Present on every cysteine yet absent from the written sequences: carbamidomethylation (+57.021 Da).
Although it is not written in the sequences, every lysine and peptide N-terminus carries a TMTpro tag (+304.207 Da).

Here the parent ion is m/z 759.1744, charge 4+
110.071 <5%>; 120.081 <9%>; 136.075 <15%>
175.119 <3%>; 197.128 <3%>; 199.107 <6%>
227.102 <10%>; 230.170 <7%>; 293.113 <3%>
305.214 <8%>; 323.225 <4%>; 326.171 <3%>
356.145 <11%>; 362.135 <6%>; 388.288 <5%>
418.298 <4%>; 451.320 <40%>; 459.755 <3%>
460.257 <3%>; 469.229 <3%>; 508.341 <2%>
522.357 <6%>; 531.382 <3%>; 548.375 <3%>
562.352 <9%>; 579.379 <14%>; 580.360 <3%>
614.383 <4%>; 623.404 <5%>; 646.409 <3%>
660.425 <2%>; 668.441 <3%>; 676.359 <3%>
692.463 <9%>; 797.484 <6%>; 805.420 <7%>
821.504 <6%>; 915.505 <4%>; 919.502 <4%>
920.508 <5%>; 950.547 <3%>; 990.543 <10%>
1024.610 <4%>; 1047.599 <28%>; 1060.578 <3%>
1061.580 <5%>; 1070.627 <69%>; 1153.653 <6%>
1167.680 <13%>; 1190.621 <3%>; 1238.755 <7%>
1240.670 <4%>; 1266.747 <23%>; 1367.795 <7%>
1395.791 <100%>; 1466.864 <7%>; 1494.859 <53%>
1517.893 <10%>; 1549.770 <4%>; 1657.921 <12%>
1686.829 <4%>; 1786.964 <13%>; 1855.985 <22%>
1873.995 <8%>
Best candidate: RLGPGGLDPVEVYESLPEELQK
Est. probability: 99%
Elemental formula: C124[13C]14H223N29[15N]4O42
Precursor error: +0.2 ppm
Intensity explained: 75%
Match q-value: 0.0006
Source protein: Hsp90 co-chaperone Cdc37 (Cdc37, Q61081)
Organism: Mus musculus
Order not shown by the fragments: R1-D8
Ion assignments: y1 = 451.320 | y2 = 579.379 | y3 = 692.463 | y4 = 821.504 | y5 = 950.547 | y6 = 1047.599 | b8 = 1070.627 | b9 = 1167.680 | b10 = 1266.747 | b11 = 1395.791 | b12 = 1494.859 | b13 = 1657.921 | b14 = 1786.964 | b15 = 1873.995 | y2-NH3 = 562.352 | b15-H2O = 1855.985 | a10 = 1238.755 | a11 = 1367.795 | a12 = 1466.864 | int. PV = 197.128 | int. PE-CO = 199.107 | int. PE = 227.102 | int. YE = 293.113 | int. LDP = 326.171 | int. PEE = 356.145 | int. LPEE = 469.229 | immonium Y = 136.075 | cleaved tag = 305.214
Apparently also in the isolation window: LLHEVQELTTEVEK (3+, m/z 759.44): b2 = 531.382 | y2 = 580.360 | b3 = 668.441 | b4 = 797.484 | b6 = 1024.610 | b7 = 1153.653

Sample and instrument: Sample: Mus musculus. Sample conditions: material: chondrocytes; extract: total protein (unenriched); fraction: 01. Peptides were generated by digestion with trypsin. The data come from Orbitrap Fusion Lumos.